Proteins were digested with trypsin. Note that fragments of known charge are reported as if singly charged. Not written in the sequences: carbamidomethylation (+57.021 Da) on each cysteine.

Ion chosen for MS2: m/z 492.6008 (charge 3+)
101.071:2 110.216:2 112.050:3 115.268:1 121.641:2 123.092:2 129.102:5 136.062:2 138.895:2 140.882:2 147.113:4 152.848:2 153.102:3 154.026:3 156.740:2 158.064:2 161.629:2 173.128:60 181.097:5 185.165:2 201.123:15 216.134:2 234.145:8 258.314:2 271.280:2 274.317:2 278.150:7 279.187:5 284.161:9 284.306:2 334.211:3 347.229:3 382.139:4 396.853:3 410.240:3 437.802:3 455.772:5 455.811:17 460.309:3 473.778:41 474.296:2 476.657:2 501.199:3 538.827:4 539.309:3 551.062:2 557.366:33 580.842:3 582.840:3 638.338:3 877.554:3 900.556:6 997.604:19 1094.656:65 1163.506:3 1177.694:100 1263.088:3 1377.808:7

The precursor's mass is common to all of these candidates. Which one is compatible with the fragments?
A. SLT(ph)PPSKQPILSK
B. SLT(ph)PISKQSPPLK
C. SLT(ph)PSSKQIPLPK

Answer A: SLT(ph)PPSKQPILSK.

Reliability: confident, 99%
Interpreted peaks: {"1177.694": "y11-H3PO4", "1094.656": "y10", "173.128": "a2", "557.366": "y5", "997.604": "y9", "201.123": "b2", "284.161": "b3-H3PO4", "234.145": "y2", "900.556": "y8", "279.187": "y5 2+", "129.102": "y1-H2O", "382.139": "b3", "147.113": "y1", "538.827": "y10-H2O 2+", "638.338": "y11 2+", "410.240": "int. PPSK", "334.211": "y6-H2O 2+", "347.229": "y3", "460.309": "y4", "216.134": "y2-H2O", "101.071": "imm(Q)"}